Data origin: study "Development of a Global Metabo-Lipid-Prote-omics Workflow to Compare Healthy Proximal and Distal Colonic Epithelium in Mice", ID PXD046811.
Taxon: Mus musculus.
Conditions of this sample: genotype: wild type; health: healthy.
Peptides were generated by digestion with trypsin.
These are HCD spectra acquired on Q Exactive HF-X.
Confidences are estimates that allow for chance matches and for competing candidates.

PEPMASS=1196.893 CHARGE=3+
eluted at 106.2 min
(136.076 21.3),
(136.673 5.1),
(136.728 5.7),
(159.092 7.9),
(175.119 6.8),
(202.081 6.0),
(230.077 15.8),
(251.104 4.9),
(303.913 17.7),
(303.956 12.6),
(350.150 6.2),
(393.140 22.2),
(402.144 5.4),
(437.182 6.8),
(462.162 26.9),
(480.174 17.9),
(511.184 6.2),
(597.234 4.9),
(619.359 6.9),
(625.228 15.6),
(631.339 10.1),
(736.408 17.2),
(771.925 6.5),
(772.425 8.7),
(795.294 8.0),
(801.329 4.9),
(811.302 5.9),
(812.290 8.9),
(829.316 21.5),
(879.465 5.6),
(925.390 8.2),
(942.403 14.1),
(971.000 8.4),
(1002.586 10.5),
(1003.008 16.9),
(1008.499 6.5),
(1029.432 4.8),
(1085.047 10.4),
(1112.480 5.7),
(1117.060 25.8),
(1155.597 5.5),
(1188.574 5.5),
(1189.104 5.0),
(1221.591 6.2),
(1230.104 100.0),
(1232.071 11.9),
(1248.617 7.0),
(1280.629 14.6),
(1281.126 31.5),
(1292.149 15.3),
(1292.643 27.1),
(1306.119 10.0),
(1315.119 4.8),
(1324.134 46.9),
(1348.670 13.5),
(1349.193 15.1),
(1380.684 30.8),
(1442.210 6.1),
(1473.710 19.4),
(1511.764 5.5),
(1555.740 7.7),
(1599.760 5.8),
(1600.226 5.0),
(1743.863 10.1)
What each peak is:
* 175.119 = y1
* 619.359 = y5
* 1002.586 = y8
* 631.339 = y11(2+)
* 736.408 = y13(2+)
* 771.925 = y14(2+)
* 1003.008 = y18(2+)
* 1117.060 = y20(2+)
* 1230.104 = y22(2+)
* 1280.629 = y23(2+)
* 1324.134 = y24(2+)
* 1380.684 = y25(2+)
* 1473.710 = y26(2+)
* 230.077 = b2
* 393.140 = b3
* 480.174 = b4
* 829.316 = b6
* 942.403 = b7
* 1029.432 = b8
* 971.000 = y18-64(2+)
* 1085.047 = y20-64(2+)
* 1221.591 = y22-17(2+)
* 1248.617 = y23-64(2+)
* 1292.149 = y24-64(2+)
* 462.162 = b4-18
* 625.228 = b5-18
* 811.302 = b6-18
* 812.290 = b6-17
* 1112.480 = b9-18
* 202.081 = a2
* 251.104 = int YS
* 350.150 = int YW
* 437.182 = int SYW
* 136.076 = imm(Y)
* 159.092 = imm(W)
* 772.425 = y14(2+) 13C
* 1281.126 = y23(2+) 13C
* 1292.643 = y24-64(2+) 13C
Top candidate: NDYSYWLSTPEPMPM(+15.99)SMAPISGDNIRPFISR, 0.55; NDYSYWLSTPEPMPMSM(+15.99)APISGDNIRPFISR, 0.40
Protein match: Collagen alpha-1(IV) chain (Col4a1, P02463)